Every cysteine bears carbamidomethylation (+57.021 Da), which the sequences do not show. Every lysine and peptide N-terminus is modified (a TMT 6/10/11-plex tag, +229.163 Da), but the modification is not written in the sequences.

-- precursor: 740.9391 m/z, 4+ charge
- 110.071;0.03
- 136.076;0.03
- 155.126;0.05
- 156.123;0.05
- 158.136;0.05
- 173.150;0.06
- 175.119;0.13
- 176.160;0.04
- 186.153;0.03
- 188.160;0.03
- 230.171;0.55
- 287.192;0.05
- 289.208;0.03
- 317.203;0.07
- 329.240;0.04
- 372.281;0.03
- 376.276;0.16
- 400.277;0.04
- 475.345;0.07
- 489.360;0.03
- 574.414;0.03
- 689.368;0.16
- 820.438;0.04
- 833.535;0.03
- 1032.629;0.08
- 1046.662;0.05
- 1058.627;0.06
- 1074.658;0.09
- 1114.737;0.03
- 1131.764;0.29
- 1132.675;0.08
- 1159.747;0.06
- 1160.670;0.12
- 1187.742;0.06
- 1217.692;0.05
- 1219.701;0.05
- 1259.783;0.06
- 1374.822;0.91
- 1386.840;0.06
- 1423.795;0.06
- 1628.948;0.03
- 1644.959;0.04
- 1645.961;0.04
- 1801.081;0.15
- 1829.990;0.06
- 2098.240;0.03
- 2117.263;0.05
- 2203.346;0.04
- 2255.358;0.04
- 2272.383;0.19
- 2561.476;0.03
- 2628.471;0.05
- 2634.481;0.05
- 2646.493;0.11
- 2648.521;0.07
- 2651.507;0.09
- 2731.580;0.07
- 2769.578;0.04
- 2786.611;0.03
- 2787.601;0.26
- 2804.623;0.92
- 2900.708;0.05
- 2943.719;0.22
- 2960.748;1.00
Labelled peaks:
  175.12 y1 +R
  1131.76 y5
  1801.08 y11
  2272.38 y13 +NK
  2561.48 y16 +SSD
  287.19 b1 +G
  400.28 b2 +L
  689.37 b5 +SSD
  1160.67 b7 +NK
  1829.99 b13
  2786.61 b17
  1114.74 y5-NH3
  2255.36 y13-NH3
  372.28 a2
  1132.68 a7
  2960.75 p
  230.17 intact tag
Putative peptide: GLSSDNKPMVNLDKLKER [90%]
Formula: C118[13C]16H230N30[15N]4O37S
Monoisotopic mass: 2959.7300 Da
Precursor mass error: -0.9 ppm
Matched intensity: 40%
Bond coverage: 6 of 17
Organism: Homo sapiens
Measured neutral mass: 2959.727 Da
Order not fixed by the main ion series: S3-D5, N6-K7, P8-D13, K14-E17

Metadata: The sample originates from Homo sapiens. Sample conditions: strain: iPSC line with NKX2-1 GFP and SFTPC tdTomato reporters; material: iPSC-derived alveolar epithelial type 2 cells; genotype: doxycycline-inducible KRAS G12D in AAVS1; extract: whole proteome; tmt mix: doxycycline vs vehicle. The digesting enzyme was trypsin. MS instrument: Q Exactive HF-X. Fragment m/z values are singly charged equivalents where a charge could be assigned, and as recorded otherwise.